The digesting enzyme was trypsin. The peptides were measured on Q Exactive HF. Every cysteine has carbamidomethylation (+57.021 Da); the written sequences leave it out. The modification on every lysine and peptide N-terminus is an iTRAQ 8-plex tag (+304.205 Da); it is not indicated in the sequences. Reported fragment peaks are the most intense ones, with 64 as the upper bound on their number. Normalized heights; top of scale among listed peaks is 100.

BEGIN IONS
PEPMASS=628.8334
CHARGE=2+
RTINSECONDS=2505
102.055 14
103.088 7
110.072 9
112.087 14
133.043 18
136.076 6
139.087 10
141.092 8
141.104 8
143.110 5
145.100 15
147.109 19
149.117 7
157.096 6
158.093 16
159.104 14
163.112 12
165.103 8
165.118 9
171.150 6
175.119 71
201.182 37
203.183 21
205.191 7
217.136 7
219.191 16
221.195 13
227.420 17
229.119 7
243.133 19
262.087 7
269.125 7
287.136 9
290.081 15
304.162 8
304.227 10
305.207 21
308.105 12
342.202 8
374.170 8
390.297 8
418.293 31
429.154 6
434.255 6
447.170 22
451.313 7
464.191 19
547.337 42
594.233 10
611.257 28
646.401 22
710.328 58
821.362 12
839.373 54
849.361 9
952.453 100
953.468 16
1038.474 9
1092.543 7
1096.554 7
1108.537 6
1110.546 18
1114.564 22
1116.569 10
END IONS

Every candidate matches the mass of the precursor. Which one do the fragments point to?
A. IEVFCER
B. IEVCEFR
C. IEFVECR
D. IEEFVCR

A. Matched b and y ions: 9 for A, 7 for B, 6 for C and 5 for D.

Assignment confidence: 0.99
Assigned peaks: 102.055: immonium E, 112.087: immonium R-NH3, 133.043: immonium C(cam), 158.093: y1-NH3, 175.119: y1, 287.136: y2-NH3, 304.162: y2, 390.297: a1, 418.293: b1, 447.170: y3-NH3, 464.191: y3, 547.337: b2, 594.233: y4-NH3, 611.257: y4, 646.401: b3, 710.328: y5, 821.362: y6-H2O, 839.373: y6